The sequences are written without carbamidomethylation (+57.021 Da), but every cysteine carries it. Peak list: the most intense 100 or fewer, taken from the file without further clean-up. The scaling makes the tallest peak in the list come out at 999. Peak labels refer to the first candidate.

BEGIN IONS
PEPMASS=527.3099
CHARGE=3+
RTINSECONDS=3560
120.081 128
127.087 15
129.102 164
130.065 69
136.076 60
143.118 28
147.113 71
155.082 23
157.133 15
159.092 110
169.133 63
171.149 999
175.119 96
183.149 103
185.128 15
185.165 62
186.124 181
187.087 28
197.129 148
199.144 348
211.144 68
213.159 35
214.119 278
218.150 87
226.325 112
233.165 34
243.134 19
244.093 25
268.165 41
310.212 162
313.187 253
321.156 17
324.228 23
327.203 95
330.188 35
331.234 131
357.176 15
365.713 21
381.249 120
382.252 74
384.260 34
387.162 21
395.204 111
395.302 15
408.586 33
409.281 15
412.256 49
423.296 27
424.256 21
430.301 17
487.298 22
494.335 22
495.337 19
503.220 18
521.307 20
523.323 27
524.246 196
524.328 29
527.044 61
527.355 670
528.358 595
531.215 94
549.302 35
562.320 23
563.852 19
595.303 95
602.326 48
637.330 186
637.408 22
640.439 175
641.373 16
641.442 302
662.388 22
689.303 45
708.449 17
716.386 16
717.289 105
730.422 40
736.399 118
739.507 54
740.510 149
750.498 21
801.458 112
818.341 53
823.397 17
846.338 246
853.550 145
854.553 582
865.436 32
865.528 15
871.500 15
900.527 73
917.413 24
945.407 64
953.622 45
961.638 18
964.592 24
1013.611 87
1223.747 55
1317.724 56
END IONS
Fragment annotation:
- y1, 175.119
- y4, 487.298
- y5, 602.326
- y6, 730.422
- y6++, 365.713
- y7, 801.458
- y8, 900.527
- y9, 1013.611
- y10++, 563.852
- y11, 1223.747
- y11+++, 408.586
- b2, 244.093
- b3, 357.176
- b5-H2O, 549.302
- b6-H2O, 662.388
- p-H2O+++, 521.307
Candidate: QDLPILVAKDNVVR
Confidence in the match: 90%
Molecular formula: C70H122N20O21
Calculated mass: 1578.9093 Da
Backbone bonds with an ion: 10 of 13
Source protein: Neurocan core protein (Ncan, P55067)
Taxon: Rattus norvegicus
Residues whose order the peaks leave open: Q1-D2, N11-V13
Probable second peptide in the scan: RDDGSWEVIEGYR (3+), giving b3 387.162, y3 395.204, y4 524.246, b5 531.215, y5 637.330, y6 736.399, b7 846.338, y7 865.436, b8 945.407

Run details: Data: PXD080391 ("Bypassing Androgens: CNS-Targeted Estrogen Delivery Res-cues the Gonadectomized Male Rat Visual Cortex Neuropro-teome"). Sample origin: Rattus norvegicus. Proteins were digested with trypsin. The instrument was Orbitrap Exploris 480.